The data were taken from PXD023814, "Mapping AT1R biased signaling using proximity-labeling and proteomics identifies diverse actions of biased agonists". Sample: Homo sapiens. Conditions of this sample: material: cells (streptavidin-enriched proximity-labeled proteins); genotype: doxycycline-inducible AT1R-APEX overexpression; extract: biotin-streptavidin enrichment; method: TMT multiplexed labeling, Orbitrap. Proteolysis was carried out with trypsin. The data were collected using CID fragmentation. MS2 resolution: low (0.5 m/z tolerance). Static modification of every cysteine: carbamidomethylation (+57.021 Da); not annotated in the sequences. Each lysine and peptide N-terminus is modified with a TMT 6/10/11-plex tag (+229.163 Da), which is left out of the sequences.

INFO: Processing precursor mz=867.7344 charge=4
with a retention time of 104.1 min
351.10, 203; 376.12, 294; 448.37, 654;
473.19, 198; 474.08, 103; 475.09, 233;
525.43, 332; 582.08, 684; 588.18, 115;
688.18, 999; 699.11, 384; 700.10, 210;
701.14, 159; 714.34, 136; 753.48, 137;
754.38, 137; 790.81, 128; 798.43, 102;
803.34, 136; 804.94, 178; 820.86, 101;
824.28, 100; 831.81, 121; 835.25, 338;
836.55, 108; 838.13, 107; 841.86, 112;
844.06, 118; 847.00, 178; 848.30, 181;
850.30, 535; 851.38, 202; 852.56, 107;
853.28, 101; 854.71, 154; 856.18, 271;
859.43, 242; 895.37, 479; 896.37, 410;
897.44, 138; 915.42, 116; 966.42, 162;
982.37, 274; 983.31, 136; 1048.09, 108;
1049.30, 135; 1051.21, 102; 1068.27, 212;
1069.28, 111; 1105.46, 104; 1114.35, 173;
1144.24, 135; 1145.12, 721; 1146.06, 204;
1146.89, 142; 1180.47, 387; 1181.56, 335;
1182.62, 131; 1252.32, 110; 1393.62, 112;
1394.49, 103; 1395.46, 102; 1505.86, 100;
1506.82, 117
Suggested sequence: DGAPEPGLTLPDLPEQFSPPDVAPPLLVK (confidence 0.99)
Chemical formula: C155[13C]8H257N33[15N]2O47
Calculated monoisotopic mass: 3466.9005 Da
Precursor error: +2.3 ppm
Matched intensity: 40%
Bonds covered: 13 of 28
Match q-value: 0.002
Source protein: Phosphatidylinositol 3-kinase regulatory subunit beta (PIK3R2, O00459)
Protein positions: 102-130
Species: Homo sapiens
Order not shown by the fragments: D1-A3, P4-E5, P6-G7, L8-L13, P14-Q16, F17-S18, P19-V22
Fragment assignments:
m/z 376.12: y1
m/z 475.09: y2
m/z 588.18: y3
m/z 351.10: y4 2+
m/z 798.43: y5
m/z 895.37: y6
m/z 448.37: y6 2+
m/z 966.42: y7
m/z 688.18: y11 2+
m/z 804.94: y13 2+
m/z 982.37: y16 2+
m/z 473.19: b3
m/z 699.11: b5
m/z 853.28: b7
m/z 835.25: b7-H2O
m/z 1049.30: b9-H2O
m/z 1144.24: b20 2+ or y19 2+
m/z 1180.47: b10 or y9
m/z 700.10: b5 13C